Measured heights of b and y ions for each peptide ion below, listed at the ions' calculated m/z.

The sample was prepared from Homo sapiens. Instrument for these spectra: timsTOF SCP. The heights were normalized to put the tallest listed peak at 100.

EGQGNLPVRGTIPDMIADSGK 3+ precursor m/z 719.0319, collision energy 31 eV
315.130 74 b3
467.221 78 y9++
476.254 53 b9++
477.230 37 y5
486.194 64 b5
555.289 41 b11++
590.314 43 y6
599.278 24 b6
611.831 53 b12++
721.355 36 y7
778.909 100 y15++
835.451 44 y16++
836.382 31 y8
920.983 20 y18++
933.435 47 y9
951.501 34 b9
1013.523 20 y20++
1046.519 22 y10

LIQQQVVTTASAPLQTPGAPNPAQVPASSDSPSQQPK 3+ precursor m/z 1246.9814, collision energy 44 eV
500.283 93 y4
587.315 72 y5
809.488 100 b7
910.536 83 b8
1228.580 77 y12

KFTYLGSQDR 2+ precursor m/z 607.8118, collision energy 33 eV
505.237 33 y4
562.258 100 y5
653.366 42 b5
675.342 85 y6
838.405 37 y7
939.453 52 y8
1086.521 39 y9

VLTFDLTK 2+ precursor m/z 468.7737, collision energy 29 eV
248.160 46 y2
314.207 37 b3
361.245 76 y3
476.271 100 y4
623.340 52 y5
724.388 68 y6
837.472 5 y7

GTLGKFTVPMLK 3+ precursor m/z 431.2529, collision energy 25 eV
329.182 68 b4
488.290 98 y4
567.341 100 y10++
587.359 44 y5
604.345 44 b6
688.406 92 y6
705.393 52 b7
835.475 8 y7

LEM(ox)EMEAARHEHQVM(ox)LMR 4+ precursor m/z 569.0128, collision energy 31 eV
390.169 68 b3
465.736 100 y7++
566.279 32 y4
598.787 53 y9++
665.347 44 y5
712.356 85 y11++
740.819 56 b12++
747.874 82 y12++
793.406 29 y6
812.396 77 y13++
854.383 93 b14++
877.916 87 y14++
930.465 71 y7
942.437 64 y15++

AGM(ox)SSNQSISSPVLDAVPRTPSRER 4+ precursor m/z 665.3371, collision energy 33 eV
549.312 100 y9++
564.208 34 b6
642.344 78 y11++
745.395 81 y6
796.947 66 y14++
840.463 75 y15++

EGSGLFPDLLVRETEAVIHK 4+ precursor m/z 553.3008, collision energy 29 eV
274.103 63 b3
284.172 80 y2
567.361 76 y5
591.277 46 b6
761.933 100 y13++
1012.562 21 y18++

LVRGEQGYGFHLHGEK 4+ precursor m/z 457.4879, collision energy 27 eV
278.166 51 b5++
333.177 100 y3
360.693 79 y6++
369.261 42 b3
426.282 43 b4
434.227 63 y7++
462.738 74 y8++
470.236 39 y4
544.270 46 y9++
555.325 77 b5
572.780 64 y10++
583.320 60 y5
683.383 46 b6
720.379 54 y6
729.842 27 y13++
740.405 33 b7
867.447 46 y7
924.469 26 y8

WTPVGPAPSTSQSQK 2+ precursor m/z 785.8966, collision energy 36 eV
288.134 72 b2
362.203 56 y3
484.255 56 b4
490.262 89 y4
541.277 81 b5
577.294 100 y5
638.330 69 b6
709.367 56 b7
862.427 66 y8
1030.516 89 y10
1087.538 67 y11
1186.606 56 y12

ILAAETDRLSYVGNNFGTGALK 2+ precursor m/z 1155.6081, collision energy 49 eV
388.255 72 y4
546.325 76 y6
693.393 70 y7
807.436 100 y8
978.500 73 y10
1070.584 63 b10

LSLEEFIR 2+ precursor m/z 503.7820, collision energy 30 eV
435.271 15 y3
564.314 98 y4
693.357 81 y5
719.361 32 b6
806.441 38 y6
893.473 100 y7